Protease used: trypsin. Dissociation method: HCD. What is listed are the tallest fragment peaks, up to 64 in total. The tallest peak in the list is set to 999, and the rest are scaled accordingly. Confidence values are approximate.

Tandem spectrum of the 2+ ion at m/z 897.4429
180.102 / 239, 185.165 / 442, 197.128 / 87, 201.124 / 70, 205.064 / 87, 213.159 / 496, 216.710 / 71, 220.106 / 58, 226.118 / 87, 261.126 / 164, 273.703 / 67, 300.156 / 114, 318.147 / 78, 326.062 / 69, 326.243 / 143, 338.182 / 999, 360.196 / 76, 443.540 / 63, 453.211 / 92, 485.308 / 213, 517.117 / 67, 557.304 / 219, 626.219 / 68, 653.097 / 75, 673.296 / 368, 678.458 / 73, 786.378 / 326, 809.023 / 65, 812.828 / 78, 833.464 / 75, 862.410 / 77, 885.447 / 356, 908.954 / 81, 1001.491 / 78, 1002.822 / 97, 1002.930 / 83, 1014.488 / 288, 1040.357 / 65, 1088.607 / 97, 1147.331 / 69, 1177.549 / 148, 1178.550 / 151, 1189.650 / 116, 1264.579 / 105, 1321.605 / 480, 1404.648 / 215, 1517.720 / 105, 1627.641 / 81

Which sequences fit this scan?
VLLM(ox)GSYEVLGYDYR (almost certain)

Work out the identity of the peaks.
338.182 = y2; 453.211 = y3; 673.296 = y5; 786.378 = y6; 885.447 = y7; 1014.488 = y8; 1177.549 = y9; 1264.579 = y10; 1321.605 = y11; 213.159 = b2; 326.243 = b3; 1404.648 = y12-CH4SO; 1517.720 = y13-CH4SO; 185.165 = a2; 205.064 = int(M(ox)G); 261.126 = int(LM(ox)); 318.147 = int(LM(ox)G); 1178.550 = y9 13C